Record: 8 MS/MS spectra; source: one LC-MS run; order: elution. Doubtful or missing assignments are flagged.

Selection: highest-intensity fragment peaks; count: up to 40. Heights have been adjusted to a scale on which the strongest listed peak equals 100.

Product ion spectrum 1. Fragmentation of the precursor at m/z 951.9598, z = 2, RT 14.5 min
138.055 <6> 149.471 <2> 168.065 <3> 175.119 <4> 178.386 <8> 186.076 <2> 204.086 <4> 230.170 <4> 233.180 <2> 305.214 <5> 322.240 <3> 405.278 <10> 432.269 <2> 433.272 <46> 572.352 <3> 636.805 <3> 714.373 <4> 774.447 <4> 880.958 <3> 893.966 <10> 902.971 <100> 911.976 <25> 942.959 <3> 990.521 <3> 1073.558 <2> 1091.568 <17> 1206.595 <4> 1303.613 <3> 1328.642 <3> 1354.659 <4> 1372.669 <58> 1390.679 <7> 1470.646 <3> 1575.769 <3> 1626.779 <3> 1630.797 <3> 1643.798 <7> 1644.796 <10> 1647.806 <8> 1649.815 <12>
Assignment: (tmtpro)-QPS(ph)DTSETTGLVQR (prob. 99%)
Ions assigned: 175.119 (y1), 305.214 (tag ion), 405.278 (a1), 433.272 (b1), 572.352 (y5), 714.373 (b4-98), 774.447 (y7), 902.971 (parent-98(2+)), 942.959 (parent-18(2+)), 990.521 (y9), 1073.558 (y10-18), 1091.568 (y10), 1206.595 (y11), 1372.669 (y13-98), 1470.646 (y13)

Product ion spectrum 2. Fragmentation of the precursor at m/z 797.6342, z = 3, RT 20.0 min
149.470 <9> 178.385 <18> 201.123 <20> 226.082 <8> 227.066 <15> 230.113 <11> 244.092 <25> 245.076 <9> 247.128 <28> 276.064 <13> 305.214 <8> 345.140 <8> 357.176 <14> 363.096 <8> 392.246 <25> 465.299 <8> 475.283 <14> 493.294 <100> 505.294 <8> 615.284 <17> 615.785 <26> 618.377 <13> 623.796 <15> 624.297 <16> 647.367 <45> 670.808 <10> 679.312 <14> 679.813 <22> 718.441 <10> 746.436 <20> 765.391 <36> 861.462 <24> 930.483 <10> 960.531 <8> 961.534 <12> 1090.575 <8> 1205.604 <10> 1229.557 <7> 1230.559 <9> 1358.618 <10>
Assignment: (tmtpro)-STPGVS(ph)DDSDQC(cam)DS(ph)TQDI (prob. 40%) or (tmtpro)-STPGVSDDS(ph)DQC(cam)DS(ph)TQDI (prob. 20%) or (tmtpro)-STPGVS(ph)DDS(ph)DQC(cam)DSTQDI (prob. 15%) or (tmtpro)-STPGVS(ph)DDSDQC(cam)DST(ph)QDI (prob. 10%) or none of these (prob. 15%)
Localization is not certain.
Ions assigned (first sequence): 247.128 (y2), 305.214 (tag ion), 345.140 (int(TQD)), 357.176 (y3-18), 392.246 (b1), 465.299 (a2), 475.283 (b2-18), 493.294 (b2), 647.367 (b4), 718.441 (a5), 746.436 (b5), 930.483 (b7-98)

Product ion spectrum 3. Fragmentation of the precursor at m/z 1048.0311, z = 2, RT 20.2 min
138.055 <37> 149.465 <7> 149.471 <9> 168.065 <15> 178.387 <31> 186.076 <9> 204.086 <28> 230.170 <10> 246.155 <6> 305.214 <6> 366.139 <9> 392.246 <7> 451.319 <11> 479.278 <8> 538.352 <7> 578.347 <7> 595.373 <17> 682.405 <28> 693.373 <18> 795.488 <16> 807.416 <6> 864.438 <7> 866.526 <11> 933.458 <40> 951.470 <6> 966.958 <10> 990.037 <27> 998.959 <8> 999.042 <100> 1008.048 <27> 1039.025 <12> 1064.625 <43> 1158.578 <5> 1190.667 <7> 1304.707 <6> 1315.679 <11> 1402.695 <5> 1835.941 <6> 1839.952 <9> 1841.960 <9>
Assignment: (tmtpro)-SSVDNGS(ph)PTALSGSK(tmtpro) (prob. 98%)
Ions assigned: 305.214 (tag ion), 392.246 (b1), 451.319 (y1), 479.278 (b2), 538.352 (y2), 578.347 (b3), 595.373 (y3), 682.405 (y4), 693.373 (b4), 795.488 (y5), 807.416 (b5), 864.438 (b6), 866.526 (y6), 933.458 (b7-98), 999.042 (parent-98(2+)), 1039.025 (parent-18(2+)), 1064.625 (y8), 1190.667 (y10-98), 1304.707 (y11-98), 1315.679 (b11-98), 1402.695 (y11)

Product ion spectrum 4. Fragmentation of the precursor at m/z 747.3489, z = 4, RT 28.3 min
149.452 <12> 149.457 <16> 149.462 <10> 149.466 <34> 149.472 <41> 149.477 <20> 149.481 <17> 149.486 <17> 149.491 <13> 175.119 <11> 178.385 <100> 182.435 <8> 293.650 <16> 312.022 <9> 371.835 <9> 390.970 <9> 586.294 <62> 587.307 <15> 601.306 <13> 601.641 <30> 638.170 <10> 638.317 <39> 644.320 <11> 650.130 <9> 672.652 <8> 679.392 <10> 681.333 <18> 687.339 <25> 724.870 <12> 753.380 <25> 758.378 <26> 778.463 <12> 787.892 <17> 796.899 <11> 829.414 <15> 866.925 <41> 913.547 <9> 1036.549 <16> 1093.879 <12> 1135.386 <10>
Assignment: (tmtpro)-TSSVVEEHFQGSAS(ph)PTEAATPAAGDR (prob. 85%) or (tmtpro)-TSSVVEEHFQGS(ph)ASPTEAATPAAGDR (prob. 10%)
Localization is not certain.
Ions assigned (first sequence): 175.119 (y1), 293.650 (y6(2+)), 586.294 (y6), 587.307 (b8(2+)), 679.392 (b4), 687.339 (y7), 724.870 (b10(2+)), 753.380 (b11(2+)), 758.378 (y8), 778.463 (b5), 787.892 (b12-18(2+)), 796.899 (b12(2+)), 829.414 (y9), 866.925 (b14-98(2+)), 1036.549 (b7)

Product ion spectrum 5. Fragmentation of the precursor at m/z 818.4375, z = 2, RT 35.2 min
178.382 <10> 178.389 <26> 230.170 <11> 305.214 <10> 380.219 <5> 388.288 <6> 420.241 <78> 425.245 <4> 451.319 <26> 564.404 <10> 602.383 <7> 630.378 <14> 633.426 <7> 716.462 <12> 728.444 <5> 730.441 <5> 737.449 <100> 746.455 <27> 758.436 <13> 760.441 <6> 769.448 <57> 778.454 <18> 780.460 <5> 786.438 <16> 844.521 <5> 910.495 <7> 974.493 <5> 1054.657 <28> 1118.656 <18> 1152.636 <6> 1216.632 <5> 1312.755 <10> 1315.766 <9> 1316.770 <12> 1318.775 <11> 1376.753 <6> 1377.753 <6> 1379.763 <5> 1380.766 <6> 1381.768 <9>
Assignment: (tmtpro)-DPIQM(ox)S(ph)LK(tmtpro) (prob. 99%)
Ions assigned: 305.214 (tag ion), 420.241 (b1), 451.319 (y1), 564.404 (y2), 602.383 (a3), 630.378 (b3), 633.426 (y3-98), 730.441 (a4), 758.436 (b4), 769.448 (parent-98(2+)), 780.460 (y4-98), 786.438 (parent-64(2+)), 974.493 (b6-98), 1118.656 (y7-98), 1152.636 (y7-64), 1216.632 (y7)

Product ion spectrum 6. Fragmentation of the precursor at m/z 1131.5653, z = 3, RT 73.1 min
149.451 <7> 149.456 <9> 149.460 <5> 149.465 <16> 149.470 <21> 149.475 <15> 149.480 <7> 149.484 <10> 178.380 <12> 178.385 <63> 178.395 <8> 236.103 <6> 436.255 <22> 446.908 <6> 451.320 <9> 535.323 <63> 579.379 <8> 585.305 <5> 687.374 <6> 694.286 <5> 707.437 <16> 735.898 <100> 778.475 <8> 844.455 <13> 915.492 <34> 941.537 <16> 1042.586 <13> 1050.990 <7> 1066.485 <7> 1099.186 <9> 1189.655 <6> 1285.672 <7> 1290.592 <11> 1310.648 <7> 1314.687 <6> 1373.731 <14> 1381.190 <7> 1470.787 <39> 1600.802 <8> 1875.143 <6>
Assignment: (tmtpro)-MVPPDAPSSVSTGS(ph)PQPPSFTYAQQK(tmtpro) (prob. 65%) or (tmtpro)-MVPPDAPSSVS(ph)TGSPQPPSFTYAQQK(tmtpro) (prob. 15%) or (tmtpro)-MVPPDAPS(ph)SVSTGSPQPPSFTYAQQK(tmtpro) (prob. 5%) or (tmtpro)-MVPPDAPSSVST(ph)GSPQPPSFTYAQQK(tmtpro) (prob. 5%)
Localization is not certain.
Ions assigned (first sequence): 436.255 (b1), 451.320 (y1), 535.323 (b2), 579.379 (y2), 687.374 (y9(2+)), 707.437 (y3), 735.898 (y10(2+)), 778.475 (y4), 844.455 (b5), 915.492 (b6), 941.537 (y5), 1042.586 (y6), 1189.655 (y7), 1285.672 (b10), 1373.731 (y9), 1470.787 (y10)

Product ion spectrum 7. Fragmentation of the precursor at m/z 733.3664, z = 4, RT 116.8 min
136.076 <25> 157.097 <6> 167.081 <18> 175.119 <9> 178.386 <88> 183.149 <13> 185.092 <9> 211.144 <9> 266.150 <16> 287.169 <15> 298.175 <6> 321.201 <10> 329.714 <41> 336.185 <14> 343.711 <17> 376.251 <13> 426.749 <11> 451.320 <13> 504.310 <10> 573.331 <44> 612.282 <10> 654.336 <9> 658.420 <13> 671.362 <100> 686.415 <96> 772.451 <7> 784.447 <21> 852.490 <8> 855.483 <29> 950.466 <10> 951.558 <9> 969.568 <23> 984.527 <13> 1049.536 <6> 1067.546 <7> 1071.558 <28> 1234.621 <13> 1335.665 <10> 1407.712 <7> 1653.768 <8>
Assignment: (tmtpro)-AQS(ph)LPSVPLSC(cam)ATYSEALPNWVR (prob. 99%)
Ions assigned: 136.076 (immonium Y), 157.097 (int(PS-28)), 167.081 (int(PS-18)), 175.119 (y1), 183.149 (int(LP-28)), 185.092 (int(PS)), 211.144 (int(LP)), 298.175 (int(LPS)), 336.185 (y5(2+)), 376.251 (b1), 504.310 (b2), 573.331 (b3-98), 654.336 (y5-17), 671.362 (y5), 686.415 (b4-98), 784.447 (y6), 855.483 (y7), 950.466 (b6-18), 969.568 (b7-98), 984.527 (y8), 1049.536 (b7-18), 1067.546 (b7), 1071.558 (y9), 1234.621 (y10), 1335.665 (y11), 1653.768 (y14)

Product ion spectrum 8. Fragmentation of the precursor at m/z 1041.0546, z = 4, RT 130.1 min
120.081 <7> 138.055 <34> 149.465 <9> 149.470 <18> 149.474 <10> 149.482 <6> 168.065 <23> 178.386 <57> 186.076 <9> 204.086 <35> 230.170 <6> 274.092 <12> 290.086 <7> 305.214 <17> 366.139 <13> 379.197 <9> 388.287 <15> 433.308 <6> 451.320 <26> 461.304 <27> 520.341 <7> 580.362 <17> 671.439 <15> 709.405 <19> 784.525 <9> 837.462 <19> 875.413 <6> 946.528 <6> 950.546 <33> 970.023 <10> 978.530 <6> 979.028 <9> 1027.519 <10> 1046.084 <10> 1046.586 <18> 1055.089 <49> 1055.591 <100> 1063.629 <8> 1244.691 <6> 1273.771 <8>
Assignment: (tmtpro)-GVPIIFADELDDSK(tmtpro)PPPS(ph)SSM(ox)PLILQEEK(tmtpro) (prob. 25%) or (tmtpro)-GVPIIFADELDDSK(tmtpro)PPPSSS(ph)M(ox)PLILQEEK(tmtpro) (prob. 25%) or (tmtpro)-GVPIIFADELDDSK(tmtpro)PPPSS(ph)SM(ox)PLILQEEK(tmtpro) (prob. 25%) or (tmtpro)-GVPIIFADELDDS(ph)K(tmtpro)PPPSSSM(ox)PLILQEEK(tmtpro) (prob. 15%)
Localization is not certain.
Ions assigned (first sequence): 120.081 (immonium F), 305.214 (tag ion), 433.308 (a2), 451.320 (y1), 461.304 (b2), 580.362 (y2), 671.439 (b4), 709.405 (y3), 784.525 (b5), 837.462 (y4), 950.546 (y5), 1046.084 (b14-18(2+)), 1046.586 (b14-18(2+) 13C), 1055.089 (b14(2+)), 1055.591 (b14(2+) 13C), 1063.629 (y6), 1273.771 (y8)

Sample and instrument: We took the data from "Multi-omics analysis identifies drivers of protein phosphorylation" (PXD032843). Sample origin: Mus musculus. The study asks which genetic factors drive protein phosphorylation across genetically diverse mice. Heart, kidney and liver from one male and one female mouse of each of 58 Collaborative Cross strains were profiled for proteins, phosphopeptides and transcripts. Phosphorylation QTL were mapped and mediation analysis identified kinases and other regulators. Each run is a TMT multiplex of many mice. The sample: strain: Collaborative Cross strains (mixed in multiplex); material: kidney; treatment: fasted 6 hours; extract: Fe-NTA phosphopeptide enrichment; multiplexed samples: male and female mice of 58 Collaborative Cross strains plus pooled reference. Digested with trypsin. Fragmented by HCD.